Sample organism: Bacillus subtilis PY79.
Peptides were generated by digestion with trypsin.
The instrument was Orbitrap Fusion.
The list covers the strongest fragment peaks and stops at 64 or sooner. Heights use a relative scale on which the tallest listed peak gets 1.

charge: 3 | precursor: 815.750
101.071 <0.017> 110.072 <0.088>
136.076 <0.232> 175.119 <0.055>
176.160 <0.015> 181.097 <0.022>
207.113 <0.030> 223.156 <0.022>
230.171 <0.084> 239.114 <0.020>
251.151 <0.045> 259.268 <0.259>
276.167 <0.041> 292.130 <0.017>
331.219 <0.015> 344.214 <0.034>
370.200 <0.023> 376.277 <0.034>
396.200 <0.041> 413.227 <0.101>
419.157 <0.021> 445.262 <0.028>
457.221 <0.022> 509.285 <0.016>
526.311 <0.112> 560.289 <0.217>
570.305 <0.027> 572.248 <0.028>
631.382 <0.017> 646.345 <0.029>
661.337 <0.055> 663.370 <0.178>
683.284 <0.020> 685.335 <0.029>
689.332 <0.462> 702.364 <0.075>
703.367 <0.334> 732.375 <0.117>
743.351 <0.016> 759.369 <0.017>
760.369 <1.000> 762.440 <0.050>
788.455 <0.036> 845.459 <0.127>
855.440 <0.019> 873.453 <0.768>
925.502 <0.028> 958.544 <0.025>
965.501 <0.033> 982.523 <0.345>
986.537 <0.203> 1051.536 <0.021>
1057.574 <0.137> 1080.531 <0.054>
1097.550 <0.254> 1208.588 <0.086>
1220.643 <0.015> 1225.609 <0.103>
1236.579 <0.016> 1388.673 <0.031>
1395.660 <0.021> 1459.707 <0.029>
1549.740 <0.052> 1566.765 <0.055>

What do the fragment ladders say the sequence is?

Precursor: m/z 815.750; charge: 3+; neutral mass: 2444.228 Da.

Take water plus a proton (19.018) as the start and read the y series from the C-terminus:
y1 175.119: +156.101 = R
y2 276.167: +101.048 = T
y3 413.227: +137.060 = H
y4 526.311: +113.084 = L/I
y5 663.370: +137.059 = H
y6 762.440: +99.070 = V
y7 925.502: +163.062 = Y
y8 982.523: +57.021 = G
y9 1097.550: +115.027 = a gap consistent with D
y10 1225.609: +128.059 = Q
y11 1388.673: +163.064 = Y
y12 1459.707: +71.034 = A
Between the last y ion and the whole peptide (MH+): 985.53 = unidentified residues

b series | from N-terminus | start H+ (1.007):
b1 344.214: +343.207 = N with the terminal +229.16
b2 445.262: +101.048 = T
b3 560.289: +115.027 = D
b4 689.332: +129.043 = E
b5 760.369: +71.037 = A
b6 873.453: +113.084 = L/I
b7 986.537: +113.084 = L/I
b8 1057.574: +71.037 = A
b9 1220.643: +163.069 = Y

These steps get as far as [TMT6plex]-NTDEALLAYQ{115.027}GYVHLHTR, leaving the gaps open. I and L are not distinguished.

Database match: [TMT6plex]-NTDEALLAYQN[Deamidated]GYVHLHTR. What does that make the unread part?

115.027: N[Deamidated], 115.027 by calculation
The whole peptide comes to 2444.229 Da, against 2444.228 measured.

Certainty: 99%
Explained peaks: Q immonium at 101.07, H immonium at 110.07, Y immonium at 136.08, y1 at 175.12, internal HL-CO at 223.16, tag ion at 230.17, internal HT at 239.11, internal HL at 251.15, y2 at 276.17, internal YQ at 292.13, b1 at 344.21, y3-NH3 at 396.20, y3 at 413.23, b2 at 445.26, internal GYVH at 457.22, y4-NH3 at 509.29, y4 at 526.31, b3 at 560.29, y5-NH3 at 646.35, a4 at 661.34, y5 at 663.37, b4 at 689.33, a5 at 732.38, b5 at 760.37, y6 at 762.44, a6 at 845.46, b6-H2O at 855.44, b6 at 873.45, y7 at 925.50, a7 at 958.54, y8-NH3 at 965.50, y8 at 982.52, b7 at 986.54, b8 at 1057.57, y9-NH3 at 1080.53, y9 at 1097.55, y10-NH3 at 1208.59, b9 at 1220.64, y10 at 1225.61, y11 at 1388.67, y12 at 1459.71